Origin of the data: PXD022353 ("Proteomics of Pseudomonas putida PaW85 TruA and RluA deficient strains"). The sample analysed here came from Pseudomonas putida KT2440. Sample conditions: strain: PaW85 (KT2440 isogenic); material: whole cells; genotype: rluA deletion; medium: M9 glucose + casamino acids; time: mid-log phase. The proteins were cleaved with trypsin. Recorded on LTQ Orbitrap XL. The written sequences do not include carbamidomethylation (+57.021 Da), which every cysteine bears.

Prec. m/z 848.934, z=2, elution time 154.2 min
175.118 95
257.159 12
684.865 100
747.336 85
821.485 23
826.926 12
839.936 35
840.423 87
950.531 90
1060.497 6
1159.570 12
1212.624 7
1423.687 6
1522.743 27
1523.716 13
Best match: VGGDRFDEAIVTYVR
Confidence: 99%
Next best: nothing close
Modified residues: none
Elemental formula: C75H117N21O24
Calculated mass: 1695.8580 Da
Intensity explained: 96%
Cleavages seen: 8 of 14
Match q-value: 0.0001
Taxon: Pseudomonas putida
Measured neutral mass: 1695.853 Da
Interpreted peaks:
175.118 95 y1
257.159 12 y2-NH3
684.865 100 y11++
747.336 85 b7
821.485 23 y7
826.926 12 none
839.936 35 parent-H2O++
840.423 87 parent-NH3++
950.531 90 y8
1060.497 6 b10
1159.570 12 b11
1212.624 7 y10
1423.687 6 b13
1522.743 27 b14
1523.716 13 none